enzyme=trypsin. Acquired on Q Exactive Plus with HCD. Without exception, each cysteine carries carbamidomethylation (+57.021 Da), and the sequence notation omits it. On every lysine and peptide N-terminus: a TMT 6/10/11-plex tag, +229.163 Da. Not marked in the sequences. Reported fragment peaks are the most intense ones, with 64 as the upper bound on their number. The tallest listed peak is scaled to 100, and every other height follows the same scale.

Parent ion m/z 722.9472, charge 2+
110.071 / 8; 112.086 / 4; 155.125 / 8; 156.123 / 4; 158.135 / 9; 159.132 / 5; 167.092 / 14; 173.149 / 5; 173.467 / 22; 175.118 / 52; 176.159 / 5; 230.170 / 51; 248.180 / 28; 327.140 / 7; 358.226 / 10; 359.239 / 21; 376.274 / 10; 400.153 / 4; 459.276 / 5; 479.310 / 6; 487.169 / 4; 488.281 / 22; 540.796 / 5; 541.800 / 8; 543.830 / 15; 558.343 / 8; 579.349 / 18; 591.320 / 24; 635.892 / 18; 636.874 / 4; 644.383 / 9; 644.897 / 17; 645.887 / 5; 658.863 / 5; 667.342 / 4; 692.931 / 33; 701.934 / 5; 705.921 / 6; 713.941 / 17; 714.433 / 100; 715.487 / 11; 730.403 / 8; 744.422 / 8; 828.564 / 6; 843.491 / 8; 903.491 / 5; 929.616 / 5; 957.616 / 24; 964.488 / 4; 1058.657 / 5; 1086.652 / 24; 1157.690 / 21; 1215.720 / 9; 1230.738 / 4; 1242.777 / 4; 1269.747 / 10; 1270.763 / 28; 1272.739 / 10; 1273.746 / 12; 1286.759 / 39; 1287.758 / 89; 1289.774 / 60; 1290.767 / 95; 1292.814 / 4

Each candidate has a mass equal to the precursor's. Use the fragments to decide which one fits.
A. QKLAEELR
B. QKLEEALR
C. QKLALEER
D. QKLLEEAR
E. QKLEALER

Answer: B, QKLEEALR. Matches among the b and y ions: 9 for A, 15 for B, 7 for C, 7 for D and 10 for E.

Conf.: 0.99
Fragment matches: 714.433: parent-NH3^2, 175.118: y1, 230.170: cleaved tag, 1270.763: b7, 957.616: b4, 1086.652: b5, 488.281: y4, 1157.690: b6, 359.239: y3, 579.349: b6^2, 635.892: b7^2, 713.941: parent-H2O^2, 543.830: b5^2, 715.487: b2, 358.226: b1, 730.403: y6, 828.564: b3, 479.310: b4^2, 1058.657: a5, 929.616: a4, 1242.777: a7, 112.086: R-NH3 immonium